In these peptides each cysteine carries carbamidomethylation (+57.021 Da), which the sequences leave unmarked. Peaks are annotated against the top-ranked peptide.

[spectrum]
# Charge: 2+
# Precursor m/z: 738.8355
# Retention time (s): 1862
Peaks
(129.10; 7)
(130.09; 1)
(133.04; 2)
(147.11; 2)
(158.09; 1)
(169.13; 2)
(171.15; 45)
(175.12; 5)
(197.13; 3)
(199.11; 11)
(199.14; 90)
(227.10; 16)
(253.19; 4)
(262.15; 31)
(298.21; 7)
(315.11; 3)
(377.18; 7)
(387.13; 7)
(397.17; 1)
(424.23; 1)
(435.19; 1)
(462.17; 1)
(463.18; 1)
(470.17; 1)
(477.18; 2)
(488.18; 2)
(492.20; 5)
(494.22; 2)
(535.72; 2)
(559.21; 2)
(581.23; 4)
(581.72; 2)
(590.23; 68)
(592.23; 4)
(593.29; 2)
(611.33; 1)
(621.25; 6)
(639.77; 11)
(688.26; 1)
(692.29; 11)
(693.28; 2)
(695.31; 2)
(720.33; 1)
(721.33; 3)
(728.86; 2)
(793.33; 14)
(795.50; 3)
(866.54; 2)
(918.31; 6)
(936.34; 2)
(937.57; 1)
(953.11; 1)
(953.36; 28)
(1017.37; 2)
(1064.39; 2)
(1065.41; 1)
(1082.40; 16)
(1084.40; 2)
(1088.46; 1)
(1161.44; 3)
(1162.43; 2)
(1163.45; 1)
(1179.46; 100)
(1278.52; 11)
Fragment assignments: 175.12 is y1 +R, 262.15 is y2 +S, 377.18 is y3 +D, 492.20 is y4 +D, 621.25 is y5 +E, 692.29 is y6 +A, 793.33 is y7 +T, 397.17 is y7^2, 953.36 is y8 +C, 477.18 is y8^2, 1082.40 is y9 +E, 1179.46 is y10 +P, 590.23 is y10^2, 1278.52 is y11 +V, 639.77 is y11^2, 199.14 is b2 +VV, 298.21 is b3 +V, 158.09 is y1-NH3, 936.34 is y8-NH3, 1064.39 is y9-H2O, 1161.44 is y10-H2O, 1162.43 is y10-NH3, 581.23 is y10-H2O^2, 581.72 is y10-NH3^2, 171.15 is a2, 169.13 is VP-CO internal, 197.13 is VP internal, 199.11 is PE-CO internal, 227.10 is PE internal, 387.13 is PEC internal, 488.18 is PECT internal, 559.21 is PECTA internal, 688.26 is PECTAE internal, 133.04 is immonium C(cam)
Peptide: VVVPECTAEDDSR, 99%
Modifications: only the fixed ones
Formula: C59H97N17O25S
Precursor mass error: +0.2 ppm
Explained intensity: 89%
From protein: FZ domain-containing protein (LOC127366462, A0A8C4H0P9)
Protein positions: 77-89
Observed mass: 1475.656 Da

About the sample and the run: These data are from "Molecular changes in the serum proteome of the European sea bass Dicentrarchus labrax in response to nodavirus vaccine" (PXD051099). The sample comes from Dicentrarchus labrax. The sample: material: blood serum. The digestion used trypsin. Source instrument: Orbitrap Exploris 480.